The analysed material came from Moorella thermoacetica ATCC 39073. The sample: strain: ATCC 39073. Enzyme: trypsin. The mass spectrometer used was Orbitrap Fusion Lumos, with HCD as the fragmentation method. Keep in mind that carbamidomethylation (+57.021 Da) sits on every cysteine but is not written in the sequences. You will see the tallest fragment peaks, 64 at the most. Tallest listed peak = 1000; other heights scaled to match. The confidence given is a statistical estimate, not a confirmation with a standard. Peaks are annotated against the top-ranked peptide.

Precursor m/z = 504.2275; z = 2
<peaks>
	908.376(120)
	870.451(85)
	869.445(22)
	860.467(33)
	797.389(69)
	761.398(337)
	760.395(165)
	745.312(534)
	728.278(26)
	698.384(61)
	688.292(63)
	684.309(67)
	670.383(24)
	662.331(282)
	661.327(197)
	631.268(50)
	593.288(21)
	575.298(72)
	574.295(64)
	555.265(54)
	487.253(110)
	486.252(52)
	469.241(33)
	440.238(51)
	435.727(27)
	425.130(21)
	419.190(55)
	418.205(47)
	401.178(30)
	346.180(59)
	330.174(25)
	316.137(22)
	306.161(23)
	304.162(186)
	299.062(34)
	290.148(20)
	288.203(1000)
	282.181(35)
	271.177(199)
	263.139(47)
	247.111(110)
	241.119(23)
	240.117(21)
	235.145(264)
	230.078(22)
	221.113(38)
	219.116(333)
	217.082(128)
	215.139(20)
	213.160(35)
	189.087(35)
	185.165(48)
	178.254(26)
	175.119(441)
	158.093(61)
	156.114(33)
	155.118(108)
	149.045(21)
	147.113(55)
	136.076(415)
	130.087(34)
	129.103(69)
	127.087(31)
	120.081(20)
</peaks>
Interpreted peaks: {"y1": 175.12, "y2": 304.16, "y3": 419.19, "y5": 631.27, "y5++": 316.14, "y6": 688.29, "y7": 745.31, "y8": 908.38, "b2": 263.14, "y1-NH3": 158.09, "y3-H2O": 401.18, "y7-NH3": 728.28, "a2": 235.15, "imm(Y)": 136.08}
Candidates, best first:
1) VYGGPDDER (confidence 99%)
Modifications: none; Molecular formula: C42H62N12O17; Error: +4.8 ppm; Matched intensity: 34%; Bonds covered: 7 of 8; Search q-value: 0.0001; Neutral mass: 1006.440 Da; Residues whose order the peaks leave open: P5-D6
Likely also present: M(ox)VVSGVAGDR/2 at m/z 503.75, with b2 247.11, y2 290.15, b3 346.18, y4 418.21, y6 574.30, y7 661.33, y8 760.40